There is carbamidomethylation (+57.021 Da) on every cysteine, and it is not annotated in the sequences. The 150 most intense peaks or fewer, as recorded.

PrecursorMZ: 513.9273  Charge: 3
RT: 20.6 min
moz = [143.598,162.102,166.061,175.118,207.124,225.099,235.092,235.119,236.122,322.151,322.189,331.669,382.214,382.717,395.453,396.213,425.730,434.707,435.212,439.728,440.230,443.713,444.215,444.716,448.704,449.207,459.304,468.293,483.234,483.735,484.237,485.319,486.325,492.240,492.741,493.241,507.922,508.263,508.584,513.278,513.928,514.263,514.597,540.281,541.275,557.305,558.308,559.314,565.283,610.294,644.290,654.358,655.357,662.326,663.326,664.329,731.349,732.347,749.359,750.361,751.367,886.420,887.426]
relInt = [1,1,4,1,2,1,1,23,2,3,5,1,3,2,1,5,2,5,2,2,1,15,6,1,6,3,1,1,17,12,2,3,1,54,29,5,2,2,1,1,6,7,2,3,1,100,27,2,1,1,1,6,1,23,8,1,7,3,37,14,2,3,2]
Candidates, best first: {"RLATDPHSPNEFR": 0.99}
Modified residues: none
Formula: C66H102N22O21
Monoisotopic mass: 1538.7590 Da
Error: +0.7 ppm
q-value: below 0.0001
Protein: Neutral endopeptidase (pepO, A0A0D8FS07)
Protein positions: 609-621
Protein's organism: Ferrimicrobium acidiphilum
Order taken from the database: R1-D5, P9-E11
Labelled peaks: 175.12 -> y(1), 322.19 -> y(2), 662.33 -> y(5), 331.67 -> y(5)(2+), 749.36 -> y(6), 886.42 -> y(7), 443.71 -> y(7)(2+), 492.24 -> y(8)(2+), 557.31 -> b(5), 654.36 -> b(6), 396.21 -> b(7)(2+), 439.73 -> b(8)(2+), 731.35 -> y(6)-H2O, 434.71 -> y(7)-H2O(2+), 483.23 -> y(8)-H2O(2+), 540.28 -> b(5)-NH3, 507.92 -> parent-H2O(3+), 513.93 -> parent(3+), 207.12 -> internal PH-CO, 225.10 -> internal HS, 235.12 -> internal PH, 322.15 -> internal PHS, 236.12 -> internal PH 13C, 435.21 -> y(7)-H2O(2+) 13C, 440.23 -> b(8)(2+) 13C, 444.22 -> y(7)(2+) 13C, 444.72 -> y(7)(2+) 13C2, 483.74 -> y(8)-H2O(2+) 13C, 484.24 -> y(8)-H2O(2+) 13C2, 492.74 -> y(8)(2+) 13C, 493.24 -> y(8)(2+) 13C2, 514.26 -> parent(3+) 13C, 514.60 -> parent(3+) 13C2, 558.31 -> b(5) 13C, 559.31 -> b(5) 13C2, 655.36 -> b(6) 13C, 663.33 -> y(5) 13C, 664.33 -> y(5) 13C2, 732.35 -> y(6)-H2O 13C, 750.36 -> y(6) 13C, 751.37 -> y(6) 13C2, 887.43 -> y(7) 13C

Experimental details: Sample from Ferrimicrobium acidiphilum DSM 19497. Sample details: strain: DSM 19497; material: cells. Enzyme used for proteolysis: trypsin. Spectra from Orbitrap Fusion, fragmentation method HCD.